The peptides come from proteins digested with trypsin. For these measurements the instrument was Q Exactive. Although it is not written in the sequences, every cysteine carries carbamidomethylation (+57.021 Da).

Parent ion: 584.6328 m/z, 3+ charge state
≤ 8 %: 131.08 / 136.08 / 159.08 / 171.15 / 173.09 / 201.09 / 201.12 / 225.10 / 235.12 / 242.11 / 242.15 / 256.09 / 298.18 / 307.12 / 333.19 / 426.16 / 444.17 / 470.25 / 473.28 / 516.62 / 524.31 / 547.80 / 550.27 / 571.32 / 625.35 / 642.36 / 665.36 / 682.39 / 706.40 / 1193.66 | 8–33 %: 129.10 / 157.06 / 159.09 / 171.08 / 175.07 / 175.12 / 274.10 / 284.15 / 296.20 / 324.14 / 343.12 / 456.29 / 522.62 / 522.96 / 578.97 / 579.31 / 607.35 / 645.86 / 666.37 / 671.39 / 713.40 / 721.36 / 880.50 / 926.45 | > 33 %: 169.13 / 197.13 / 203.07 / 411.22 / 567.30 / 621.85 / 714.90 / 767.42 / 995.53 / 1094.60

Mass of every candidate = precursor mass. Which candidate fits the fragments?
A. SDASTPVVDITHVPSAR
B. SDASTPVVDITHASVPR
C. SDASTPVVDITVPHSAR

Chosen: C (SDASTPVVDITVPHSAR).

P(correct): 90%
Fragment annotation:
ion	m/z
y1	175.12
y3	333.19
y4	470.25
y5	567.30
y5^2	284.15
y6	666.37
y7	767.42
y8	880.50
y9	995.53
y10	1094.60
y10^2	547.80
y11	1193.66
y12^2	645.86
b2	203.07
b3	274.10
y5-17	550.27
b3-18	256.09
b4-18	343.12
b5-18	444.17
a2	175.07
int(AS-28)	131.08
int(AS)	159.08
int(PV-28)	169.13
int(PV)	197.13
int(TV)	201.12
int(HS)	225.10
int(PH)	235.12
int(PVV)	296.20
int(TPV)	298.18
int(PVVD)	411.22
int(PVVDI)	524.31
int(PVVDIT)	625.35